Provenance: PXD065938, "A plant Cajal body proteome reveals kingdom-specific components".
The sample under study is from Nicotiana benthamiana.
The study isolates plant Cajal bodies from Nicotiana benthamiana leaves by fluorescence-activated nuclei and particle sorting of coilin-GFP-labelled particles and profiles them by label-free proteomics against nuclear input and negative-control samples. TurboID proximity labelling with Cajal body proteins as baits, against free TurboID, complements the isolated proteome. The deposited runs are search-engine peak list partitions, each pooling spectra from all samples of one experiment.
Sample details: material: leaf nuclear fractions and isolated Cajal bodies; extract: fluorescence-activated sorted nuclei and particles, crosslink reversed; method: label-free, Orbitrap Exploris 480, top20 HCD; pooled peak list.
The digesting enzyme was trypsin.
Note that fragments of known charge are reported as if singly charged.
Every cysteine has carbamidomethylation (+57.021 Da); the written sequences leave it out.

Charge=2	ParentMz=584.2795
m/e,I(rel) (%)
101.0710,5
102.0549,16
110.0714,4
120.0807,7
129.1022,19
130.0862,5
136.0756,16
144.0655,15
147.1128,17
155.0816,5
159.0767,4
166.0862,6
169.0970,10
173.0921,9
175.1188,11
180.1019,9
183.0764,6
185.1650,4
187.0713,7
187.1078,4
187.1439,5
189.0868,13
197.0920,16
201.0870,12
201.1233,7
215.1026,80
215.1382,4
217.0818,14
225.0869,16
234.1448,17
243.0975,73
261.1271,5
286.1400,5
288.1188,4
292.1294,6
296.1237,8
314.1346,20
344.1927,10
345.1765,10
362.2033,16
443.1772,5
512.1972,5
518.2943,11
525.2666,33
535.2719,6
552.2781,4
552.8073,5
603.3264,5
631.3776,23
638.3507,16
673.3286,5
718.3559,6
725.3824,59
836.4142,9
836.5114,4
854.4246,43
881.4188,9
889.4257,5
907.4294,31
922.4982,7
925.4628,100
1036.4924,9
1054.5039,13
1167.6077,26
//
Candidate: (+42.01)-AEAESLYQSK
Est. probability: 80%
Peak identities: y8 925.4628; a2 215.1026; b2 243.0975; y6 725.3824; y7 854.4246; y4 525.2666; b3 314.1346; y1-18 129.1022; y1 147.1128; y2 234.1448; b2-18 225.0869; imm. E 102.0549; imm. Y 136.0756; y3 362.2033; y5 638.3507; int ES 217.0818; y9 1054.5039; int ES-28 189.0868; int EA 201.0870; y3-17 345.1765; y3-18 344.1927; y7-18 836.4142; y9-18 1036.4924; int EA-28 173.0921; b3-18 296.1237; int SL 201.1233; int EA-18 183.0764; int YQ 292.1294; b4 443.1772; y1-17 130.0862; a3 286.1400; imm. Q 101.0710; b5-18 512.1972; int AES 288.1188